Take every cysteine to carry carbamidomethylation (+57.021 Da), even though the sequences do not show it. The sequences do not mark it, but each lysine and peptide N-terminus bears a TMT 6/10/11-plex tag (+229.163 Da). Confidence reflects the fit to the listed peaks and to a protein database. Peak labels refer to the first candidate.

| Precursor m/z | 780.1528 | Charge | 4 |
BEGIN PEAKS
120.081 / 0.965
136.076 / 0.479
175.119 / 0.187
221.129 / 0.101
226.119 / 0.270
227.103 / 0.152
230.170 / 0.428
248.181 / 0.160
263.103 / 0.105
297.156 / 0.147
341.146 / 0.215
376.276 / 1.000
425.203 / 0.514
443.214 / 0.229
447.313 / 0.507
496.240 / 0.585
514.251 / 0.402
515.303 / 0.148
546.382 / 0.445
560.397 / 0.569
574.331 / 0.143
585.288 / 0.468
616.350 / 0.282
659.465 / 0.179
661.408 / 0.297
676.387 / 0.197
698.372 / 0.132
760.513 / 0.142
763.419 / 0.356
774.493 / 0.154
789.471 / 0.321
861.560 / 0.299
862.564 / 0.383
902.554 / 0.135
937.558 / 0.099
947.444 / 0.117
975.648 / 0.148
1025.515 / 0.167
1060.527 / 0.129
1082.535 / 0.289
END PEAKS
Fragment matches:
| m/z | ion |
|---|---|
| 376.276 | y1 +K |
| 546.382 | y3 +GL |
| 661.408 | y4 +D |
| 774.493 | y5 +L |
| 937.558 | y6 +Y |
| 515.303 | b3 +GVE |
| 616.350 | b4 +T |
| 763.419 | b5 +F |
| 1025.515 | b7 +FD |
| 1082.535 | b8 +G |
| 297.156 | int(PQA) |
| 341.146 | int(PEN) |
| 120.081 | F immonium |
| 136.076 | Y immonium |
| 230.170 | tag ion |
Sequences that fit: {"GVETFFDGVTFDPENPQAYLDGLK": "90%"}
Modifications: only the fixed ones; Theoretical neutral mass: 3116.5748 Da; Precursor error: +2.3 ppm; Cleavages seen: 10 of 23; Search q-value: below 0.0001; Protein: Nitrate/nitrite binding protein NrtA (nrtA, P38043); Position in protein: 414-437; Taxon: Synechococcus elongatus; Residues the ladder does not order: G1-E3, F6-D7, V9-A18, G22-L23
Probable co-eluting peptide: FIEGLLQSYLEEDGQTIR/3 at m/z 780.75, with y1 175.119, y5 574.331, b4 676.387, b5 789.471, b6 902.554, y8 947.444, y9 1060.527

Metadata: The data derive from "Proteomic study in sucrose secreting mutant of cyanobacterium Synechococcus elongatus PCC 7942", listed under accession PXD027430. Organism: Synechococcus elongatus PCC 7942 = FACHB-805. Recorded for this sample: strain: PCC 7942. Digest: trypsin. The experiment used Q Exactive HF as its mass spectrometer.